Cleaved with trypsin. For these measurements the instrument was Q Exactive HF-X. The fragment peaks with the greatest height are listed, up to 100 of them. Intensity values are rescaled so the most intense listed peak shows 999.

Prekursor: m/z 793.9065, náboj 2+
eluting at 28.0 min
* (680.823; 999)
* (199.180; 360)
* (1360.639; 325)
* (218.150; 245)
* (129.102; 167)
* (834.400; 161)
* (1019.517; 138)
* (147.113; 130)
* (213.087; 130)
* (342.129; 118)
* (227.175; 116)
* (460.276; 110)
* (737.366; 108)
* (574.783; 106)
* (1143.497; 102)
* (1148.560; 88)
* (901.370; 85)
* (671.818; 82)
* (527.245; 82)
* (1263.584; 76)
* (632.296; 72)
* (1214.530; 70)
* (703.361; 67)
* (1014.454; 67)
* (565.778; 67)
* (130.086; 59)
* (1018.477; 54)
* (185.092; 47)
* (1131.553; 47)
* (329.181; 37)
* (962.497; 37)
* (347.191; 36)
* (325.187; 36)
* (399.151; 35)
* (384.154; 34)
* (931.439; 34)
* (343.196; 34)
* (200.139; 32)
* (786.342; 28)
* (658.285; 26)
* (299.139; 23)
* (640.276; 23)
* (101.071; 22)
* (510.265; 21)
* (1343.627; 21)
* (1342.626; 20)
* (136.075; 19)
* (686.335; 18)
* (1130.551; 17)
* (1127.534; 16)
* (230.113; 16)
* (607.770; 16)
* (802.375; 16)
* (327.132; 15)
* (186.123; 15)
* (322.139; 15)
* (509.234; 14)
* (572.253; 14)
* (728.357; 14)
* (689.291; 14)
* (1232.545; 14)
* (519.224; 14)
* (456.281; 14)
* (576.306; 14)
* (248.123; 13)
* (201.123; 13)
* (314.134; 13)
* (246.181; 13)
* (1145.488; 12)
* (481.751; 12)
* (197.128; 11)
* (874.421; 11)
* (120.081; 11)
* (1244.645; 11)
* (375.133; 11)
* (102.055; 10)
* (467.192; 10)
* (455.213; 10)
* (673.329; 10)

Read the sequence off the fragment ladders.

The precursor ion (m/z 793.9065, charge 2+) has a neutral mass of 1585.798 Da.

y-ion ladder, read starting at the C-terminus, from H2O plus a proton (19.018):
y1 147.113: +128.095 = K
y2 218.150: +71.037 = A
y3 347.191: +129.041 = E
y4 460.276: +113.085 = L/I
y6 703.361: +243.085 = a gap that may be D + Q, or E + N, or G + W (this step gives no order)
y7 834.400: +131.039 = M
y8 962.497: +128.097 = K
y9 1019.517: +57.020 = G
y10 1148.560: +129.043 = E
y11 1263.584: +115.024 = D
y12 1360.639: +97.055 = P
MH+ minus the last y ion: 226.17 = perhaps L/I + L/I

b series (read from the N-terminus; start 1.007, a proton):
b2 227.175: +226.168 = perhaps L/I + L/I
b ion 1127.534: +900.359 = an unresolved gap

Reading, N- to C-terminus: [226.168]PDEGKM[243.085]LEAK (unresolved stretches are given as masses). Each L may be isoleucine.

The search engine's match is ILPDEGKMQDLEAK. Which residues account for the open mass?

- IL: calculated 226.168, observed 226.168
- QD: calculated 243.086, observed 243.085
Whole peptide: calculated 1585.802 Da, measured 1585.798.

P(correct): 0.99
Peak labels:
y1 147.113
y2 218.150
y3 347.191
y4 460.276
y6 703.361
y7 834.400
y8 962.497
y8^2+ 481.751
y9 1019.517
y9^2+ 510.265
y10 1148.560
y10^2+ 574.783
y11 1263.584
y11^2+ 632.296
y12 1360.639
y12^2+ 680.823
y13^2+ 737.366
b2 227.175
b10 1127.534
y1-18 129.102
y1-17 130.086
y2-18 200.139
y2-17 201.123
y3-18 329.181
y6-17 686.335
y10-18 1130.551
y10-18^2+ 565.778
y12-18 1342.626
y12-18^2+ 671.818
y13-18^2+ 728.357
a2 199.180
int. PD-28 185.092
int. GK 186.123
int. PD 213.087
int. PDE 342.129
int. MQD 375.133
int. PDEG 399.151
int. LPDE 455.213
int. PDEGK 527.245
int. PDEGKM 658.285
imm Q 101.071
imm E 102.055
y12-18 isotope 1343.627